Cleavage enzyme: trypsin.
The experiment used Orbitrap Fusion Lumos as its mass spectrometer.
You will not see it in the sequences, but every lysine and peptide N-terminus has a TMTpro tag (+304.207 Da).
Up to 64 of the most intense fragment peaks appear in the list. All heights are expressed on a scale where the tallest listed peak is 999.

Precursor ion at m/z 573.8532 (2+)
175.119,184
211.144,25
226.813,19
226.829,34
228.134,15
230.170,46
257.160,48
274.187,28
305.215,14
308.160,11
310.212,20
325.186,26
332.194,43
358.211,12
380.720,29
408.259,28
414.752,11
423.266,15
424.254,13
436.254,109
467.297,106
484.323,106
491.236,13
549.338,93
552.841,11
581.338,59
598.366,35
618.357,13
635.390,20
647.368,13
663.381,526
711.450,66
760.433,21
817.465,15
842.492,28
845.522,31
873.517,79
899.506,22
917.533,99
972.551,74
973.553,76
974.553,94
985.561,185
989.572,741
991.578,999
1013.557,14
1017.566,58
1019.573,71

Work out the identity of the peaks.
175.119 y1, 274.187 y2, 484.323 y4, 598.366 y5, 711.450 y6, 436.254 b1, 549.338 b2, 663.381 b3, 760.433 b4, 873.517 b5, 257.160 y2-NH3, 467.297 y4-NH3, 581.338 y5-NH3, 408.259 a1, 635.390 a3, 845.522 a5, 310.212 internal-PIV, 325.186 internal-LNP, 424.254 internal-NPIV, 305.215 cleaved tag

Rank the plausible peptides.
MLNPIVR
P(correct): 0.99

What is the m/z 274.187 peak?
The peak at m/z 274.187 belongs to y2, i.e. the last 2 residues (VR), charge 1+.